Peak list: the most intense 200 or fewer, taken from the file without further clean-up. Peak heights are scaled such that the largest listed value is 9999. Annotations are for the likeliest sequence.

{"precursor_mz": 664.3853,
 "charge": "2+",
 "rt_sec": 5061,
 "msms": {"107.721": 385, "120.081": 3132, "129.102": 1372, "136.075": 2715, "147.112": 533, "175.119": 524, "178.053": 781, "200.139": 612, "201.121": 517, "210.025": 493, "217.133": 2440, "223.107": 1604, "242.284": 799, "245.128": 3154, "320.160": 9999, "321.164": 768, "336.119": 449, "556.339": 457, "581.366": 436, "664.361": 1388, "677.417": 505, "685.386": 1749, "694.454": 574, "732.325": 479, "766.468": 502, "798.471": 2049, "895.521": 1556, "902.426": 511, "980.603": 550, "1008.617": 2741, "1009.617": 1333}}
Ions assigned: 223.11 y2 | 320.16 y3 | 556.34 b5 | 685.39 b6 | 798.47 b7 | 895.52 b8 | 201.12 internal SL | 217.13 internal PF-CO | 245.13 internal PF | 120.08 immonium F | 321.16 y3 M+1
Proposed sequence: NSLKIEIPLPFG [almost certain]
Modified residues: none; Precursor mass error: +1.0 ppm; Source protein: Apolipoprotein B-100 (APOB, P04114); Species: Homo sapiens; Observed mass: 1326.756 Da; Cleavage: one end was not made by the enzyme; Residues the ladder does not order: N1-I5, F11-G12

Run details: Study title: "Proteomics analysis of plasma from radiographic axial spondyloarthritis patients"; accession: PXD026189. organism=Homo sapiens. The protease used was trypsin. The instrument used was Q Exactive HF.